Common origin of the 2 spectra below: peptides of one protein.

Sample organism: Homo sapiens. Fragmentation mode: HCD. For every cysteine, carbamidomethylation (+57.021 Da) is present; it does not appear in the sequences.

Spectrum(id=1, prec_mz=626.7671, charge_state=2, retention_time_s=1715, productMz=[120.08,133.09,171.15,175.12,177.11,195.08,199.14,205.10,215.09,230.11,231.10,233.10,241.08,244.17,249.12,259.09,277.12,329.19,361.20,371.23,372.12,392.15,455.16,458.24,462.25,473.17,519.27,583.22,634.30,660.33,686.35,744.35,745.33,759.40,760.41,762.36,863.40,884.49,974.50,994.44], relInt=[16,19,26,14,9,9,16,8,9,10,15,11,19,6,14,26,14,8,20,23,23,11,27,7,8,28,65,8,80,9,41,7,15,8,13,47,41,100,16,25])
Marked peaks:
y(1) +R: 175.12
y(2) +W: 361.20
y(3) +T: 462.25
y(4) +G: 519.27
y(5) +D: 634.30
y(6) +Q: 762.36
y(7) +T: 863.40
y(8) +M: 994.44
b(2) +EE: 259.09
y(6)-H2O: 744.35
y(6)-NH3: 745.33
b(2)-H2O: 241.08
b(3)-H2O: 372.12
b(4)-H2O: 473.17
a(2): 231.10
internal MT-CO: 205.10
internal MT-H2O: 215.09
internal TQ: 230.11
internal MT: 233.10
Likeliest peptide: EEMTQDGTWR
Chance of being right: 99%

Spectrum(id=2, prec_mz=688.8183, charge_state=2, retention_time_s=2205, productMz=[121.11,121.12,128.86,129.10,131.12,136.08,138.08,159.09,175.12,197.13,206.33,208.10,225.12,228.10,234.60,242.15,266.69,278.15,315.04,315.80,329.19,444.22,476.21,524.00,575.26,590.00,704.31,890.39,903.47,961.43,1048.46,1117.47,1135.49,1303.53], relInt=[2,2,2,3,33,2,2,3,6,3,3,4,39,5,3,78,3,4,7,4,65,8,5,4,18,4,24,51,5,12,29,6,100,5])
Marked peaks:
y(1) +R: 175.12
y(3) +GP: 329.19
y(4) +D: 444.22
y(5) +M: 575.26
y(6) +E: 704.31
y(7) +W: 890.39
y(8) +A: 961.43
y(10) +SS: 1135.49
b(2) +LQ: 242.15
b(9): 1048.46
y(10)-H2O: 1117.47
b(2)-NH3: 225.12
immonium W: 159.09
Likeliest peptide: LQSSAWEMDGPR
Chance of being right: 99%

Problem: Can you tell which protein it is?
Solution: Cell division cycle-associated protein 4 (CDCA4, Q9BXL8).

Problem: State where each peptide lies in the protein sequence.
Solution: EEMTQDGTWR (71-80), LQSSAWEMDGPR (141-152).

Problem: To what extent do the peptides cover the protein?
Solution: Sequence coverage is 9% (22 of 241 residues).